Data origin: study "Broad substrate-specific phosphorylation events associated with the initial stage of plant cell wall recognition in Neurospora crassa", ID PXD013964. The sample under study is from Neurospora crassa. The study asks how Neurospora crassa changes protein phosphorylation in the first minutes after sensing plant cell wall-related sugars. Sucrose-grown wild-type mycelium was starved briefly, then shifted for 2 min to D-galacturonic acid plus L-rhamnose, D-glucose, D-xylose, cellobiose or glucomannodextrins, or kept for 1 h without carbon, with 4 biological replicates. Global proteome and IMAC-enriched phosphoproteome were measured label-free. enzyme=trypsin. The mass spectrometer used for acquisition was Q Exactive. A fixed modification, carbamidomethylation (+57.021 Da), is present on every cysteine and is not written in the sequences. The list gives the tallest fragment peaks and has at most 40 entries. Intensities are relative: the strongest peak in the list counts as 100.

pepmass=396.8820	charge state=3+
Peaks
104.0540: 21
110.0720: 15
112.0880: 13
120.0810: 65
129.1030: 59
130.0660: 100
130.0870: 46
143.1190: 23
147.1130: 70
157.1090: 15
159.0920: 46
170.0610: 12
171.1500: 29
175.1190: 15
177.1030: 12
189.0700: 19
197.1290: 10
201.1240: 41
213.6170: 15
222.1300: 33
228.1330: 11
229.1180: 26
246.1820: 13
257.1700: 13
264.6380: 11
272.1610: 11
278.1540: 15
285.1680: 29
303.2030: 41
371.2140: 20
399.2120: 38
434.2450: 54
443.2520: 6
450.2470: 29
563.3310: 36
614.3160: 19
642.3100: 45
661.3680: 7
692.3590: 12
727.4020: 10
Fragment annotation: 147.1130 y1; 246.1820 y2; 303.2030 y3; 434.2450 y4; 661.3680 y7; 285.1680 b2; 264.6380 b4^2+; 642.3100 b6; 129.1030 y1-H2O; 130.0870 y1-NH3; 257.1700 a2; 443.2520 a3; 614.3160 a6; 228.1330 internal-GGI; 104.0540 imm. M; 112.0880 imm. R-NH3; 159.0920 imm. W
Best hit: RQWGGGIMGVK
How sure: 0.99
Mods: none | Chemical formula: C52H85N17O13S | Theoretical neutral mass: 1187.6233 Da | Precursor error: +0.7 ppm | Explained intensity: 46% | Bonds covered: 7 of 10 | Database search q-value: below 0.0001 | Species: Neurospora crassa | Precursor neutral mass: 1187.624 Da